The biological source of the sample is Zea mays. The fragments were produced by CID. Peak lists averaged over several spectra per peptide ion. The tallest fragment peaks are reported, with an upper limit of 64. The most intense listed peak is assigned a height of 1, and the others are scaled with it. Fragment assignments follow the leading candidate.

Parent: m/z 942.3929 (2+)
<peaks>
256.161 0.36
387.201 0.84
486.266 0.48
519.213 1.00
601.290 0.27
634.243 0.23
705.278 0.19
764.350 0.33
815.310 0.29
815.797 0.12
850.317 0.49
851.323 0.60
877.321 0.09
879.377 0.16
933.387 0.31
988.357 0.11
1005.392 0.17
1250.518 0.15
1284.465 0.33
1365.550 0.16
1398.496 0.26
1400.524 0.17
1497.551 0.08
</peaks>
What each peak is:
mz,ion
519.213,y4
387.201,b4
850.317,y15++
486.266,b5
256.161,b3
764.350,b7
933.387,precursor-H2O++
601.290,b6
1398.496,y12
634.243,y5
705.278,y6
1005.392,y9
879.377,b8
1365.550,b13
1250.518,b12
988.357,y9-NH3
877.321,y8
1497.551,y13
Proposed peptides:
- AIAMVDYDQDGADPC[Carbamidomethyl]DK (confident)
PTMs: carbamidomethylation on C15; Elemental formula: C77H118N20O31S2; Theoretical neutral mass: 1882.7713 Da; Share of listed intensity explained: 79%; Cleavages seen: 11 of 16; Order taken from the database: A1-I2, D10-G11, P14-K17